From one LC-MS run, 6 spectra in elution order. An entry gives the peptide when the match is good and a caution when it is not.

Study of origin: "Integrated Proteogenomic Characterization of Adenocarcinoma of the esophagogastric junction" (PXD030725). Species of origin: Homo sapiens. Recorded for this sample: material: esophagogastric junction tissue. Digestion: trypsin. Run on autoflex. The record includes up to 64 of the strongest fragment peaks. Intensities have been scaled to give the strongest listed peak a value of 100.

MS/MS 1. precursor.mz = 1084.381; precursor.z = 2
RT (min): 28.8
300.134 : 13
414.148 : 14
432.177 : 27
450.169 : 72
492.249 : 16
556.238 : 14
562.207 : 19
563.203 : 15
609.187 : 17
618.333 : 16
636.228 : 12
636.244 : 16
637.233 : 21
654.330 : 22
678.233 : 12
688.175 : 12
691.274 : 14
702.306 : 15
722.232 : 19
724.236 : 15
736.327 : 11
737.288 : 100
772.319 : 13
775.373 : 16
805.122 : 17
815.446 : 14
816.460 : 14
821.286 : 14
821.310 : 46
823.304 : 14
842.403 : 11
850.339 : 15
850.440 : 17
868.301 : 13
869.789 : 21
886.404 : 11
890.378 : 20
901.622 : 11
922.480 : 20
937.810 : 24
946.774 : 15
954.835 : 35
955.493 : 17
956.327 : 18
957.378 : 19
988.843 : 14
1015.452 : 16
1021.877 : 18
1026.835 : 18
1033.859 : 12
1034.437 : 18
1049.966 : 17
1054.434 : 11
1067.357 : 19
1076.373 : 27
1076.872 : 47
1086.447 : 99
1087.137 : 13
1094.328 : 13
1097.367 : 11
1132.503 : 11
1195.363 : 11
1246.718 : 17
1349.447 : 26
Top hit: C[Carbamidomethyl]VNGMC[Carbamidomethyl]VC[Carbamidomethyl]DDGYTGEDC[Carbamidomethyl]R
Confidence: 90%
Fragment annotation:
m/z 450.169: y_3
m/z 636.244: y_5
m/z 737.288: y_6
m/z 957.378: y_8
m/z 954.835: y_16++
m/z 562.207: b_5
m/z 722.232: b_6
m/z 821.310: b_7
m/z 414.148: b_4-NH3

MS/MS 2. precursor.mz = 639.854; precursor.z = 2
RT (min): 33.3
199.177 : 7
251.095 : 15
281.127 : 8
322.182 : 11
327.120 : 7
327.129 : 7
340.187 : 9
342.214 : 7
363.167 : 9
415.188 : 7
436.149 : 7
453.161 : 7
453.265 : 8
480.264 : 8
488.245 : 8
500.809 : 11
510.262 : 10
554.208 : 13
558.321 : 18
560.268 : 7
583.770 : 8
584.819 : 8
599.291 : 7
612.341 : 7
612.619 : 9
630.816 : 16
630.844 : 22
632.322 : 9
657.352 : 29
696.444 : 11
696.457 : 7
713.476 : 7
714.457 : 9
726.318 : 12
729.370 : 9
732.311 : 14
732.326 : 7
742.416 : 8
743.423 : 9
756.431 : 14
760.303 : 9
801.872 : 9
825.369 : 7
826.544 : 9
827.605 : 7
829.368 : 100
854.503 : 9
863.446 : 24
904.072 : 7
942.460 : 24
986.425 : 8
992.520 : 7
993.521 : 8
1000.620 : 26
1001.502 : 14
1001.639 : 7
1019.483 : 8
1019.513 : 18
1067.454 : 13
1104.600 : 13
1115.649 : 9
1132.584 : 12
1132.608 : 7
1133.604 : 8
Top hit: YDSSLRPLSIK
Confidence: 99%
Fragment annotation:
m/z 713.476: y_6
m/z 826.544: y_7
m/z 1000.620: y_9
m/z 500.809: y_9++
m/z 1115.649: y_10
m/z 558.321: y_10++
m/z 453.161: b_4
m/z 1019.513: b_9
m/z 510.262: b_9++
m/z 1132.608: b_10
m/z 696.444: y_6-NH3
m/z 1001.502: b_9-H2O
m/z 1104.600: a_10
m/z 630.844: precursor-H2O++
m/z 1133.604: b_10 13C

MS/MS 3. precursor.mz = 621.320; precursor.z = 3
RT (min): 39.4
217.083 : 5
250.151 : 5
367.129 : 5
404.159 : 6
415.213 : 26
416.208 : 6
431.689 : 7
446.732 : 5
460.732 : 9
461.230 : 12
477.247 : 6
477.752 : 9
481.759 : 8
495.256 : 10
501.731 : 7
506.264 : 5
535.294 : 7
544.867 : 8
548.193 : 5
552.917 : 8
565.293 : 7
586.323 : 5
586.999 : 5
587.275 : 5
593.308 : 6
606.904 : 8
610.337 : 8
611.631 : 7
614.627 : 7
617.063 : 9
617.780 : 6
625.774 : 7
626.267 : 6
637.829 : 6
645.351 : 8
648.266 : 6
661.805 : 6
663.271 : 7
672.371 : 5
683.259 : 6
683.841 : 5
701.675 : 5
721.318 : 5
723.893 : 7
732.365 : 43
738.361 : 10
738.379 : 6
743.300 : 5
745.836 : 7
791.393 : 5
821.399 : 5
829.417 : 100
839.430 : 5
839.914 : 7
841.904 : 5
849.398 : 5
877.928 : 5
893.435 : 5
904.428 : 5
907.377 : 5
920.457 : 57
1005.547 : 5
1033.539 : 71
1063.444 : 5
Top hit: ALQNHVGEALPPEMVTR
Confidence: 90%
Fragment annotation:
m/z 732.365: y_6
m/z 829.417: y_7
m/z 415.213: y_7++
m/z 839.430: y_15++
m/z 920.457: b_9
m/z 460.732: b_9++
m/z 1033.539: b_10
m/z 645.351: b_6-H2O
m/z 416.208: b_8-H2O++
m/z 1005.547: a_10

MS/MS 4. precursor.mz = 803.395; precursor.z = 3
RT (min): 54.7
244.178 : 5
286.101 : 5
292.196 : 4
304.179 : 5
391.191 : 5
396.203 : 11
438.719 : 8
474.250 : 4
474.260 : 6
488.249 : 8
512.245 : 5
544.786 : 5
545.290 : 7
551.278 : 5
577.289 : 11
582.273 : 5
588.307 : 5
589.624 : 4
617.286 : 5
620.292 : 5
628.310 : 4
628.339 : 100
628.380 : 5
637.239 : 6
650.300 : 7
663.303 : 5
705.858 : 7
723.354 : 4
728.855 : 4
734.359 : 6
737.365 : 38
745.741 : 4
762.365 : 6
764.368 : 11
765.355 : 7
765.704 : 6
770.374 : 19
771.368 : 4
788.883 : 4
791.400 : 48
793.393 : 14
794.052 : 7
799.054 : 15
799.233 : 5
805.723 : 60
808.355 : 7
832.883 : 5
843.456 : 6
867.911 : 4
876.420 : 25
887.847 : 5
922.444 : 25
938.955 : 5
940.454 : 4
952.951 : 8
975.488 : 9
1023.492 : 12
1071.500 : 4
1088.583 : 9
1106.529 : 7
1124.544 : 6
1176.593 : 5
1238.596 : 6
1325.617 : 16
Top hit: VPLEDLSEDPVVGHLGTSTEEGK
Confidence: 60%
Fragment annotation:
m/z 650.300: y_6
m/z 808.355: y_8
m/z 705.858: y_14++
m/z 1106.529: y_21++
m/z 770.374: y_22+++
m/z 1176.593: b_11-H2O

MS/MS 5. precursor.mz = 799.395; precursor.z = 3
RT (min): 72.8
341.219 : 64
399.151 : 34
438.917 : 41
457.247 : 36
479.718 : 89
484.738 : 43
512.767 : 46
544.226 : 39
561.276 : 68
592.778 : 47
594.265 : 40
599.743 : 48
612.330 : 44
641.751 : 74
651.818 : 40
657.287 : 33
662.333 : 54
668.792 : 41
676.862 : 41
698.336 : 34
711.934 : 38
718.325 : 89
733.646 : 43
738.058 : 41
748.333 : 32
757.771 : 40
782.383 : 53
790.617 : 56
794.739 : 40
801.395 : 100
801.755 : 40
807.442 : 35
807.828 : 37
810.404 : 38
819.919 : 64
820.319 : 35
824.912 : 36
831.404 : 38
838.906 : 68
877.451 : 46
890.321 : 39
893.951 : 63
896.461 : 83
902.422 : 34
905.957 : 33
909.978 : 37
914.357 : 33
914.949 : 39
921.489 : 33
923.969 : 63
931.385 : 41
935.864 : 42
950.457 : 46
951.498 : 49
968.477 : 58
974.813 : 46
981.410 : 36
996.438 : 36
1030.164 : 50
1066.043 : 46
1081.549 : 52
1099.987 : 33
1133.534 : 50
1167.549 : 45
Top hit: HEMVIYEAASAIIHLPNC[Carbamidomethyl]TAR
Confidence: 90%
Fragment annotation:
m/z 718.325: y_6
m/z 831.404: y_7
m/z 968.477: y_8
m/z 484.738: y_8++
m/z 1081.549: y_9
m/z 676.862: y_12++
m/z 893.951: y_16++
m/z 902.422: b_7
m/z 950.457: y_8-H2O
m/z 592.778: b_11-H2O++

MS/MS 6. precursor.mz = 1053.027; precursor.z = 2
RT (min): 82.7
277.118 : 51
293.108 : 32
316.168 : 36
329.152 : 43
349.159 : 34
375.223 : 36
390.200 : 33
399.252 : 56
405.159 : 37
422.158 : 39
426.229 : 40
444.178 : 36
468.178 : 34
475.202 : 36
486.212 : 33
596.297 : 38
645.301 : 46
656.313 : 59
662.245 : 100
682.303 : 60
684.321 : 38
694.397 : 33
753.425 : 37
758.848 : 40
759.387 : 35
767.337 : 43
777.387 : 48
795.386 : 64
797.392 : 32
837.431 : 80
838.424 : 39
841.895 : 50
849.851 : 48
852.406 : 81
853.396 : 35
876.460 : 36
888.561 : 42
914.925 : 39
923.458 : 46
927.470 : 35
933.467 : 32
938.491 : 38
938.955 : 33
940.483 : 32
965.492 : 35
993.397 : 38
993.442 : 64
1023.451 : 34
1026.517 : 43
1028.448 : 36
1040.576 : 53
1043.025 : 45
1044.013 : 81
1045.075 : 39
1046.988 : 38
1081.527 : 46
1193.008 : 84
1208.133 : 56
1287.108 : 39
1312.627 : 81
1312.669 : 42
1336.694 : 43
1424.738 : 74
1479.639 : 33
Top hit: FLYEELGLDSTSVFEDLK
Confidence: 90%
Fragment annotation:
m/z 375.223: y_3
m/z 837.431: y_7
m/z 682.303: b_5
m/z 795.386: b_6
m/z 852.406: b_7
m/z 965.492: b_8
m/z 777.387: b_6-H2O
m/z 1044.013: precursor-H2O++